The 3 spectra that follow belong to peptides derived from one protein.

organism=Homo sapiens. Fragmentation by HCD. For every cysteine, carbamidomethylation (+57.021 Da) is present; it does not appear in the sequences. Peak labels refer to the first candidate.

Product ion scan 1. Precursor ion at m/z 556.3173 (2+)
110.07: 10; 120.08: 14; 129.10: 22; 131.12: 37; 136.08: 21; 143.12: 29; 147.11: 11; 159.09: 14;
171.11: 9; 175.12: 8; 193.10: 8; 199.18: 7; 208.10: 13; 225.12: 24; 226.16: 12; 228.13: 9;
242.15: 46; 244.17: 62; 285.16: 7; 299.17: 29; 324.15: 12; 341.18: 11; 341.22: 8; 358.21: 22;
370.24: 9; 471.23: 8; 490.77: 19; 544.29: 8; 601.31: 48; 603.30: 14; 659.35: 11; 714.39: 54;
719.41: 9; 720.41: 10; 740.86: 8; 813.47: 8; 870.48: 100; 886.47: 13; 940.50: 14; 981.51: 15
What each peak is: 147.11: y1 +K; 244.17: y2 +P; 358.21: y3 +N; 544.29: y4 +W; 601.31: y5 +G; 714.39: y6 +L; 813.47: y7 +V; 870.48: y8 +G; 242.15: b2 +LQ; 299.17: b3 +G; 129.10: y1-H2O; 226.16: y2-H2O; 341.18: y3-NH3; 981.51: y9-NH3; 225.12: b2-NH3; 143.12: int. LG-CO; 171.11: int. LG; 285.16: int. QGV; 471.23: int. LGWN; 159.09: imm. W
Plausible peptides:
* LQGVLGWNPK 0.99

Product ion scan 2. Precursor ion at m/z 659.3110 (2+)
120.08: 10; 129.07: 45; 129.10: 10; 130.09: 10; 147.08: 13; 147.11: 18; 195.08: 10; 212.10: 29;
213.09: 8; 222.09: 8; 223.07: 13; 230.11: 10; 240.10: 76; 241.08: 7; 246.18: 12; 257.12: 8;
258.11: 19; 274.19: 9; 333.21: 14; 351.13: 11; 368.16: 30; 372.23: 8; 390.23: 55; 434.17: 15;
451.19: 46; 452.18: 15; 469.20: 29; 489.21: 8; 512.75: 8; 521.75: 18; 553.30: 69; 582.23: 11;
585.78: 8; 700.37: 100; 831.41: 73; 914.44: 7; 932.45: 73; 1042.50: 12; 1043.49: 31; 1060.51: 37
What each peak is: 147.11: y1 +K; 246.18: y2 +V; 333.21: y3 +S; 390.23: y4 +G; 553.30: y5 +Y; 700.37: y6 +F; 831.41: y7 +M; 932.45: y8 +T; 1060.51: y9 +Q; 258.11: b2 +EQ; 129.10: y1-H2O; 130.09: y1-NH3; 372.23: y4-H2O; 914.44: y8-H2O; 1042.50: y9-H2O; 1043.49: y9-NH3; 521.75: y9-H2O^2; 585.78: y10-H2O^2; 240.10: b2-H2O; 241.08: b2-NH3; 368.16: b3-H2O; 469.20: b4-H2O; 230.11: a2; 257.12: int. QQ; 489.21: int. QQTM; 120.08: imm. F
Plausible peptides:
* EQQTMFYGSVK 0.99

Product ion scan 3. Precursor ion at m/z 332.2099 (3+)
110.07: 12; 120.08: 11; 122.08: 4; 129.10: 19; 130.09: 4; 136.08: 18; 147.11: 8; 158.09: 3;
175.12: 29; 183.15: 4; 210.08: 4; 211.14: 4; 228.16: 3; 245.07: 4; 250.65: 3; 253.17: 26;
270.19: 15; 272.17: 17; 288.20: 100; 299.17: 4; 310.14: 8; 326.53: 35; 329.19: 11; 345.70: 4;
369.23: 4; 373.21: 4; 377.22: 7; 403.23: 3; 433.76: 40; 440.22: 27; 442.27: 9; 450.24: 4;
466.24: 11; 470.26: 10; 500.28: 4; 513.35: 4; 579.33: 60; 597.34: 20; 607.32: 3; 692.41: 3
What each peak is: 175.12: y1 +R; 288.20: y2 +I; 403.23: y3 +D; 500.28: y4 +P; 250.65: y4^2; 597.34: y5 +P; 299.17: y5^2; 377.22: y6^2 +R; 433.76: y7^2 +L; 158.09: y1-NH3; 270.19: y2-H2O; 579.33: y5-H2O; 345.70: b6-NH3^2; 326.53: p-NH3^3; 310.14: int. PPD; 466.24: int. RPPD
Plausible peptides:
* KLRPPDIR 0.99

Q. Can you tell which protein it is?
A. Vasoactive intestinal polypeptide receptor 1 (VIPR1, P32241).

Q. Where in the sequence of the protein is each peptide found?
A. EQQTMFYGSVK (133-143), KLRPPDIR (322-329), LQGVLGWNPK (408-417).

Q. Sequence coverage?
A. Of the 457 residues in the protein, the peptides cover 29, or 6%.